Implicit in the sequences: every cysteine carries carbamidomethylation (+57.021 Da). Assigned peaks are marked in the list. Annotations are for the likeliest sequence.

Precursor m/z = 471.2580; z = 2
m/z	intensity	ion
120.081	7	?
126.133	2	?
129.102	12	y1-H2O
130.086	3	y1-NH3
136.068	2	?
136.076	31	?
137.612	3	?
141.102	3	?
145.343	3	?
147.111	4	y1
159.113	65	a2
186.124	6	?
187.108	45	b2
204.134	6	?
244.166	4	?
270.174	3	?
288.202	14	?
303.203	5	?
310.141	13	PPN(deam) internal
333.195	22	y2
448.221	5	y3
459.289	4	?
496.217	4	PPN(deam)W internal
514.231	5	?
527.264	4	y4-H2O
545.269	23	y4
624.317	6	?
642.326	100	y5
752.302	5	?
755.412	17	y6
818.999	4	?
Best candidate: SVLPPN(deam)WK
ID confidence: 0.99
Mods: deamidation on N6 | Elemental formula: C45H68N10O12 | Calculated monoisotopic mass: 940.5018 Da | Error: -0.4 ppm | Matched intensity: 74% | Bonds covered: 6 of 7 | Source protein: Small ribosomal subunit protein uS15 (RpS13, Q962R6) | Taxon: Spodoptera frugiperda | Neutral mass: 940.501 Da | Order not fixed by the main ion series: S1-V2

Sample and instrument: The study covers Spodoptera frugiperda and Trichoplusia ni. The sample: strain: High Five; material: cells; extract: tryptic peptides, high pH reversed-phase prefractionated; method: MaxQuant Andromeda peak list, HCD FTMS. Digestion: trypsin. The peak lists were processed by MaxQuant, which moves fragments of known charge to their 1+ m/z.